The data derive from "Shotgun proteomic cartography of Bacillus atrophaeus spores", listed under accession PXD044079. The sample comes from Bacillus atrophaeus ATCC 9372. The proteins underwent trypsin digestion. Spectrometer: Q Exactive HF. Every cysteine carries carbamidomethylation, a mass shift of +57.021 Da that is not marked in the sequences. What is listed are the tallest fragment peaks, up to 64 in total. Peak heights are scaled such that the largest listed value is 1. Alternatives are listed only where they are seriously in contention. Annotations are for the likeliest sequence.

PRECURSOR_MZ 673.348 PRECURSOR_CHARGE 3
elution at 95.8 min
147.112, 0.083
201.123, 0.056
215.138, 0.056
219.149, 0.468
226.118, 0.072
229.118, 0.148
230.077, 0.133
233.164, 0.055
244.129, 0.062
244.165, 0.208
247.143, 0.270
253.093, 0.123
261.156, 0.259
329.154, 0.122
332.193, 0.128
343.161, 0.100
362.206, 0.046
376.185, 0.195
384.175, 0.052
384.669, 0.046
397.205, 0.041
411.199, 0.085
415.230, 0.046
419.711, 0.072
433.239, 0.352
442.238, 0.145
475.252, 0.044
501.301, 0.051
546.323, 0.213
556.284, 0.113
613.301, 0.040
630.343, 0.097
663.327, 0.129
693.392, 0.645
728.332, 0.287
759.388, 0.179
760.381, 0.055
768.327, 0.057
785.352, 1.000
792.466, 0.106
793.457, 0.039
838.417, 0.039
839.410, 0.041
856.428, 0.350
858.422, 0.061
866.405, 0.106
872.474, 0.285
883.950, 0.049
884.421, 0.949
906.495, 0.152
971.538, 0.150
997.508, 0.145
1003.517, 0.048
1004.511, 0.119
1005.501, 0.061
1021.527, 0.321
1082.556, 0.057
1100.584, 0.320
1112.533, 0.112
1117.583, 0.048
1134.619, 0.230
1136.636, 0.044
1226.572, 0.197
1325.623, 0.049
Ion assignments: y(1) 147.112; int. DI-28 201.123; int. LT 215.138; int. DI 229.118; int. DN 230.077; y(2)-17 244.129; y(2) 261.156; b(3) 329.154; y(3) 332.193; int. DIN 343.161; int. FLT 362.206; b(8)-18^2+ 384.175; b(8)-17^2+ 384.669; y(4)-18 415.230; y(4) 433.239; b(4) 442.238; y(5) 546.323; b(5) 556.284; b(6) 613.301; b(13)^2+ 663.327; y(6) 693.392; b(7) 728.332; b(8)-17 768.327; b(8) 785.352; y(7) 792.466; a(9) 856.428; b(9)-18 866.405; b(9) 884.421; y(8) 906.495; b(10) 997.508; y(9)-18 1003.517; y(9)-17 1004.511; y(9) 1021.527; b(11) 1112.533; y(10)-17 1117.583; y(10) 1134.619; b(12) 1226.572; b(13) 1325.623
Suggested sequence: RGDINGDGVIDNVFLTANK, confident, 99%
Calculated monoisotopic mass: 2017.0229 Da; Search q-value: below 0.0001; Protein: Inner spore coat protein (BATR1942_18400, A0ABM5M311); Residues: 79-97; Observed mass: 2017.022 Da; Residues the ladder does not order: R1-D3
Looks chimeric with: FVEVLEESGLPK, charge 2, m/z 673.86; its peaks: y(2) 244.165; b(2) 247.143; b(3) 376.185; b(4) 475.252; y(5) 501.301; y(6) 630.343; y(7) 759.388; y(8) 872.474; y(9) 971.538; y(10) 1100.584